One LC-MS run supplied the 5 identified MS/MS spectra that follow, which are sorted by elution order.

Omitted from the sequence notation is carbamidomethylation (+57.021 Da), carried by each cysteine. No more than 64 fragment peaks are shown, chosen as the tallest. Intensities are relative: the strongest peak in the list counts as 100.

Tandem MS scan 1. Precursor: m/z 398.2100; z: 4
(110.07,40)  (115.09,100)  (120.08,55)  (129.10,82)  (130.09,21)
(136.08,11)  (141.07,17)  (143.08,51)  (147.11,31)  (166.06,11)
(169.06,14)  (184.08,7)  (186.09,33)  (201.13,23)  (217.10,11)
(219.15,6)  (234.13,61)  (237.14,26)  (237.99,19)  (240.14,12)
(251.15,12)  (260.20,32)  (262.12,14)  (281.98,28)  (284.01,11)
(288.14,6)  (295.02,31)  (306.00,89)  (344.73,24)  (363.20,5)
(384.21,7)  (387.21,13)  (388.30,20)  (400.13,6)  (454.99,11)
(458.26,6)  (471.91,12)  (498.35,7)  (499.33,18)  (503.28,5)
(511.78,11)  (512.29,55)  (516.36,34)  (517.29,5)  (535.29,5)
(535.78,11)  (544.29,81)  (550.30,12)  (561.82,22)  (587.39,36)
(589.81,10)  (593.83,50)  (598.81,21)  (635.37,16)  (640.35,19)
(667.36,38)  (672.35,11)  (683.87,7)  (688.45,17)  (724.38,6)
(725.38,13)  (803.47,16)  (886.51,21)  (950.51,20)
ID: AANFVHM[Oxidation]DTAQKKL
Confidence: confident
Runners-up: none found
Mods: oxidation on M7
Intensity explained: 59%
Protein match: Calcium/calmodulin-dependent protein kinase type IV (CAMK4, Q16566)
Protein's organism: Homo sapiens
Peak labels:
immonium H	110.07
a2	115.09
immonium F	120.08
b2	143.08
internal AN	186.09
internal NF-CO	234.13
internal VH	237.14
y2	260.20
internal NF	262.12
y6²⁺	344.73
internal FVH	384.21
y3	388.30
internal HM[Oxidation]D	400.13
y4-H2O	498.35
y4-NH3	499.33
y9-CH4SO²⁺	512.29
y4	516.36
y9-H2O²⁺	535.29
y9-NH3²⁺	535.78
y9²⁺	544.29
y10-CH4SO²⁺	561.82
y5	587.39
y10²⁺	593.83
y11²⁺	667.36
y6	688.45
y12²⁺	724.38
y7	803.47
y8-CH4SO	886.51
y8	950.51

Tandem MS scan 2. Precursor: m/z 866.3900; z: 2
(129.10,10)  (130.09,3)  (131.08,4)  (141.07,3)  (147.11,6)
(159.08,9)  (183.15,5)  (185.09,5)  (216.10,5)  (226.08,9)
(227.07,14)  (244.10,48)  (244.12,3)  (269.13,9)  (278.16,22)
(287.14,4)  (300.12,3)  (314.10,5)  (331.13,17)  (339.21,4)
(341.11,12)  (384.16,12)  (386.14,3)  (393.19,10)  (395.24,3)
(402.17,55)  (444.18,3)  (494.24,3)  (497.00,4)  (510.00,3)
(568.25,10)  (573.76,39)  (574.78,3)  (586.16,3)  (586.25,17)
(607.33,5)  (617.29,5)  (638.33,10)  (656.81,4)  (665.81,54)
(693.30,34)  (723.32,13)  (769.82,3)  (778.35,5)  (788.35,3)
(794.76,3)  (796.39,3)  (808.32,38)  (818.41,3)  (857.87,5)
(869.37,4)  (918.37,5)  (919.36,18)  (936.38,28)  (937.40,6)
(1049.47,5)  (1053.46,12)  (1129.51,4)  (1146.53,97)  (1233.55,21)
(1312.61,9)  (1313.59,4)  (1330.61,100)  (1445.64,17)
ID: [Carbamyl]-SRDPSPIQDGNEDMK
Confidence: confident
Runners-up: none found
Mods: carbamylation on the N-terminus
Intensity explained: 72%
Protein match: Calcium/calmodulin-dependent protein kinase type IV (CAMK4, Q16566)
Protein's organism: Homo sapiens
Peak labels:
y1-H2O	129.10
y1-NH3	130.09
y1	147.11
internal PS	185.09
internal QD-CO	216.10
internal QD	244.10
y2	278.16
internal DPS	300.12
internal PIQ	339.21
y3	393.19
b5-H2O	568.25
y10²⁺	573.76
y11²⁺	617.29
internal PSPIQD	638.33
y12-H2O²⁺	656.81
y12²⁺	665.81
y6	693.30
y13²⁺	723.32
y7	808.32
prec-NH3²⁺	857.87
y8-H2O	918.37
y8-NH3	919.36
y8	936.38
y9	1049.47
y10-NH3	1129.51
y10	1146.53
y11	1233.55
y12-H2O	1312.61
y12-NH3	1313.59
y12	1330.61
y13	1445.64

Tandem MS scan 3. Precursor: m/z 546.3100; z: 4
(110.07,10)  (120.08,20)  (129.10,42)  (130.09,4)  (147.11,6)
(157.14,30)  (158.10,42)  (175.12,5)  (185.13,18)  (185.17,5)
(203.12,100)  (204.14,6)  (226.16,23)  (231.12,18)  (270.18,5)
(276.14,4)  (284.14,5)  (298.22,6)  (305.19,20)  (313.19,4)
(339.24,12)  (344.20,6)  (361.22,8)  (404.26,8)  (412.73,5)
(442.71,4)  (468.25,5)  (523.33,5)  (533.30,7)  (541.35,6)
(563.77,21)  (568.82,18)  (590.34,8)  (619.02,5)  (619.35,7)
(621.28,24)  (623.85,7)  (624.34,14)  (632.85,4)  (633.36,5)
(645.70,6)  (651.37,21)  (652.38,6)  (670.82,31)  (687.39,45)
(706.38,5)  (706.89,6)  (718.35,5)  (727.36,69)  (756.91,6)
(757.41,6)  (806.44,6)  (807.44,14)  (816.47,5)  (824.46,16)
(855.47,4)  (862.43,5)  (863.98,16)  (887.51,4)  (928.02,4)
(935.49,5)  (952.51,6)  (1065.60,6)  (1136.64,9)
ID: [Carbamyl]-KKRLTTFQALQHPWVTGK
Confidence: probable
Runners-up: none found
Mods: carbamylation on the N-terminus
Intensity explained: 39%
Protein match: Calcium/calmodulin-dependent protein kinase type IV (CAMK4, Q16566)
Protein's organism: Homo sapiens
Peak labels:
immonium H	110.07
immonium F	120.08
y1-H2O	129.10
y1-NH3	130.09
y1	147.11
y2	204.14
y3	305.19
internal QAL	313.19
y6²⁺	344.20
y4	404.26
y7²⁺	412.73
y8-NH3²⁺	468.25
y9²⁺	533.30
y10²⁺	568.82
y5	590.34
y11-H2O²⁺	623.85
y11-NH3²⁺	624.34
y11²⁺	632.85
y11²⁺ isotope	633.36
y6	687.39
y13²⁺	756.91
y13²⁺ isotope	757.41
y7-H2O	806.44
y14²⁺	807.44
y7	824.46
y15-NH3²⁺	855.47
y15²⁺	863.98
y8-NH3	935.49
y8	952.51
y9	1065.60
y10	1136.64

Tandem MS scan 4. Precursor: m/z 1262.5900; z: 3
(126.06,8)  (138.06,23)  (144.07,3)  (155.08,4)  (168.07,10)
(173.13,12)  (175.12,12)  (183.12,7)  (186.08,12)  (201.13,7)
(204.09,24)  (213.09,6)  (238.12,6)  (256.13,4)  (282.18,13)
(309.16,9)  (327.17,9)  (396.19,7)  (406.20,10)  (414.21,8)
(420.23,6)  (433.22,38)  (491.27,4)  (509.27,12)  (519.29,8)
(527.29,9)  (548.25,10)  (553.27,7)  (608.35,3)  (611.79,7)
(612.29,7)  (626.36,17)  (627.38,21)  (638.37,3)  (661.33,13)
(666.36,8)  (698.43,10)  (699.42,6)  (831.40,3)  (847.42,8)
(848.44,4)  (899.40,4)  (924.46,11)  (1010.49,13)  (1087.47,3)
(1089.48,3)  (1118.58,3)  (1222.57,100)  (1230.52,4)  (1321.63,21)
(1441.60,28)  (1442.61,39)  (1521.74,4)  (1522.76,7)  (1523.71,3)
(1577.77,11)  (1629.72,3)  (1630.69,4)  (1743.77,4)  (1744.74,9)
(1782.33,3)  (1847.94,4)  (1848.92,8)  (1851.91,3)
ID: KVTVPSCSASSCSSVTASAAPGTASLVPDYWIDGSNR
Confidence: probable
Runners-up: none found
Mods: only the fixed ones
Intensity explained: 40%
Protein match: Calcium/calmodulin-dependent protein kinase type IV (CAMK4, Q16566)
Protein's organism: Homo sapiens
Peak labels:
y1	175.12
internal PGT-H2O	238.12
internal PGT	256.13
internal SAAP	327.17
internal PGTAS	414.21
y4	433.22
internal PGTASL	527.29
y5	548.25
y10²⁺	611.79
y10²⁺ isotope	612.29
y6	661.33
y7	847.42
y17²⁺	924.46
y8	1010.49
y10	1222.57
y11	1321.63
y13	1521.74

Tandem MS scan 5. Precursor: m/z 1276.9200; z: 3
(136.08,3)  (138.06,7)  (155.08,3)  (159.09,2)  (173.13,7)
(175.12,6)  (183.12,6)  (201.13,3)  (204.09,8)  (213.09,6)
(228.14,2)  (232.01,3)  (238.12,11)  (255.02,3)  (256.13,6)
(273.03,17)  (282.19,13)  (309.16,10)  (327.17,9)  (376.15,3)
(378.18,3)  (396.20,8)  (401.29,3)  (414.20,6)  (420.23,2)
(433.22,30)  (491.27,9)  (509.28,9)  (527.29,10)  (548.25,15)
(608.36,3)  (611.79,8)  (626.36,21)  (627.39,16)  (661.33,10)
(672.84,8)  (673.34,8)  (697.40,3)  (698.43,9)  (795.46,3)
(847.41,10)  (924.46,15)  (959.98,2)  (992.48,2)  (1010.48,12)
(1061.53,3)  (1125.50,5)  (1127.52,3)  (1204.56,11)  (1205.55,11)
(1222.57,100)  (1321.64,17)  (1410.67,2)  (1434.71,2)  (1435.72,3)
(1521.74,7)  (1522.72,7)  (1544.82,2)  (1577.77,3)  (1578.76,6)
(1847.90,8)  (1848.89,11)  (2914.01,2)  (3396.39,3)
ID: [Carbamyl]-KVTVPSCSASSCSSVTASAAPGTASLVPDYWIDGSNR
Confidence: probable
Runners-up: none found
Mods: carbamylation on the N-terminus
Intensity explained: 65%
Protein match: Calcium/calmodulin-dependent protein kinase type IV (CAMK4, Q16566)
Protein's organism: Homo sapiens
Peak labels:
immonium Y	136.08
internal PG	155.08
immonium W	159.09
internal VT-CO	173.13
y1	175.12
internal VT-H2O	183.12
internal VT	201.13
internal PD	213.09
internal PGT-H2O	238.12
internal PGT	256.13
internal SAAP	327.17
internal PDY	376.15
internal PGTAS	414.20
y4	433.22
internal PGTASL	527.29
y5	548.25
y10²⁺	611.79
y6	661.33
y7	847.41
y17²⁺	924.46
y18²⁺	959.98
y8-H2O	992.48
y8	1010.48
y9	1125.50
y10-H2O	1204.56
y10-NH3	1205.55
y10	1222.57
y11	1321.64
y12	1434.71
y12 isotope	1435.72
y13	1521.74
y17	1847.90
y17 isotope	1848.89

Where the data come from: The sample was taken from Homo sapiens. Note that fragmentation was by HCD.